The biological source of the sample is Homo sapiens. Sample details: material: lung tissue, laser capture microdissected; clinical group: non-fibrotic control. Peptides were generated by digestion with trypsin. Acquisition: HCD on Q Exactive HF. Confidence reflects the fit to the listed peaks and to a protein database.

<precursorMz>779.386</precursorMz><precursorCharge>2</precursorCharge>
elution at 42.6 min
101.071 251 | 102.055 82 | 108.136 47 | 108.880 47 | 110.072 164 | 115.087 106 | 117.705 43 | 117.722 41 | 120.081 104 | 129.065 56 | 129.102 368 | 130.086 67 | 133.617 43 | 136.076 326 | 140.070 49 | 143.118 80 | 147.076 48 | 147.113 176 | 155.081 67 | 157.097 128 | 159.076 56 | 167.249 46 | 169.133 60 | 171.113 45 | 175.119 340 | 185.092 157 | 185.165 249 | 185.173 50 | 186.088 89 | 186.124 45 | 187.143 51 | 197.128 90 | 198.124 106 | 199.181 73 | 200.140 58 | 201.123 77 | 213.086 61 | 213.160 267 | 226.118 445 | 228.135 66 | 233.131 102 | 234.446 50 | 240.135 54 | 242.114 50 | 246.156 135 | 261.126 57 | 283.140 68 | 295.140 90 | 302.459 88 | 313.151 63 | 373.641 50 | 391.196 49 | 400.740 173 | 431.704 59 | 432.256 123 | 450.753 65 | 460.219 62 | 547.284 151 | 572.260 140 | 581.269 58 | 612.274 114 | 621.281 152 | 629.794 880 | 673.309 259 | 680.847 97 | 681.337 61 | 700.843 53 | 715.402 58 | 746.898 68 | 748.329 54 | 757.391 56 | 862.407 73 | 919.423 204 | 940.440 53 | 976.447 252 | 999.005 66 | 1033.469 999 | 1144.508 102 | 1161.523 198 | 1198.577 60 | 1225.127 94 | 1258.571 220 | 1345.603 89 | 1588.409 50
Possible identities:
1. VLSPQGGGPW(diox)DSVAR: 0.90
Mods: dioxidation on W10 | Chemical formula: C67H104N20O23 | Theoretical neutral mass: 1556.7583 Da | Share of listed intensity explained: 63% | Bond coverage: 11 of 14 | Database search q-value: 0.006 | Protein's organism: Homo sapiens | Measured neutral mass: 1556.757 Da
Assigned peaks:
175.119  y(1)
246.156  y(2)
432.256  y(4)
547.284  y(5)
862.407  y(7)
431.704  y(7)^2
919.423  y(8)
460.219  y(8)^2
976.447  y(9)
1033.469  y(10)
1161.523  y(11)
581.269  y(11)^2
1258.571  y(12)
629.794  y(12)^2
1345.603  y(13)
673.309  y(13)^2
213.160  b(2)
748.329  y(6)-NH3
1144.508  y(11)-NH3
572.260  y(11)-H2O^2
621.281  y(12)-NH3^2
185.165  a(2)
143.118  int(VA-CO)
155.081  int(GP)
157.097  int(SP-CO)
171.113  int(VA)
185.092  int(SP)
186.088  int(QG)
198.124  int(PQ-CO)
201.123  int(LS)
226.118  int(PQ)
283.140  int(PQG)
295.140  int(SPQ-H2O)
313.151  int(SPQ)
101.071  immonium Q